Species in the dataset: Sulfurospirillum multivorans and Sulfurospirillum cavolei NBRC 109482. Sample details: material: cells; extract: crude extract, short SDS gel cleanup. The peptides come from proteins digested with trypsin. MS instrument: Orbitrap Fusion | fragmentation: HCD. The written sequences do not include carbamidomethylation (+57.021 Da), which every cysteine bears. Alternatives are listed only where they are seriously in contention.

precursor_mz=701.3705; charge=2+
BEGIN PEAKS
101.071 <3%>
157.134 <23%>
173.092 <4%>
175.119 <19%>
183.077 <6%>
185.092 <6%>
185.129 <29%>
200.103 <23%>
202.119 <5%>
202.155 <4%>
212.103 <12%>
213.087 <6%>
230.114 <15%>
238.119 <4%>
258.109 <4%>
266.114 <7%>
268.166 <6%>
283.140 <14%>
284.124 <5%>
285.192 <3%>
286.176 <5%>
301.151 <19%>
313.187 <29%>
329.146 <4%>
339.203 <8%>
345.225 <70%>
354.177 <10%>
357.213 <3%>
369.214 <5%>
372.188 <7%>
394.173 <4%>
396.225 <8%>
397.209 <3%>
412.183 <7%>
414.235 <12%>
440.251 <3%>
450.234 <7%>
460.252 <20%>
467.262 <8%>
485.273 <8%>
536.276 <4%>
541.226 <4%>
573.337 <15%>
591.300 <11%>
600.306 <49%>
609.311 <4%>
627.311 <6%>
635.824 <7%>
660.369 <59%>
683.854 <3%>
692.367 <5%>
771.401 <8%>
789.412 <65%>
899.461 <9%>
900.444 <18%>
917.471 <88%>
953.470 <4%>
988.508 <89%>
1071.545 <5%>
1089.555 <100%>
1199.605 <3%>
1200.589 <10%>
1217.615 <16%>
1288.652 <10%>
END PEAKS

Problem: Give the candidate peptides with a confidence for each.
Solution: IAQTAQESLDGIR
P(correct): 0.99

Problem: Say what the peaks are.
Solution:
- y1, 175.119
- y3, 345.225
- y4, 460.252
- y5, 573.337
- y6, 660.369
- y7, 789.412
- y8, 917.471
- y9, 988.508
- y10, 1089.555
- y11, 1217.615
- y11 2+, 609.311
- y12, 1288.652
- b2, 185.129
- b3, 313.187
- b4, 414.235
- b5, 485.273
- y7-H2O, 771.401
- y8-H2O, 899.461
- y8-NH3, 900.444
- y8-H2O 2+, 450.234
- y10-H2O, 1071.545
- y10-H2O 2+, 536.276
- y11-H2O, 1199.605
- y11-NH3, 1200.589
- y11-H2O 2+, 600.306
- y12-H2O 2+, 635.824
- b4-H2O, 396.225
- b4-NH3, 397.209
- b5-H2O, 467.262
- a2, 157.134
- a3, 285.192
- p-H2O 2+, 692.367
- TA internal, 173.092
- AQ internal, 200.103
- QT-CO internal, 202.119
- QT-H2O internal, 212.103
- QT internal, 230.114
- QE internal, 258.109
- AQT-H2O internal, 283.140
- AQT internal, 301.151
- AQE internal, 329.146
- AQTA internal, 372.188
- imm(Q), 101.071

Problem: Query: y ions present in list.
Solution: y1, y3, y4, y5, y6, y7, y8, y9, y10, y11 and y12.

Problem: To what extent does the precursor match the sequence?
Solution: Theoretical m/z 701.3703; mass error +0.3 ppm.

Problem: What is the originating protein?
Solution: Flagellin (SMUL_3194, A0AA86AP01, Sulfurospirillum multivorans), residues 409 to 421.

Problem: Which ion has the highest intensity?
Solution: The ion y10 accounts for m/z 1089.555: the last 10 residues (TAQESLDGIR), charge 1+.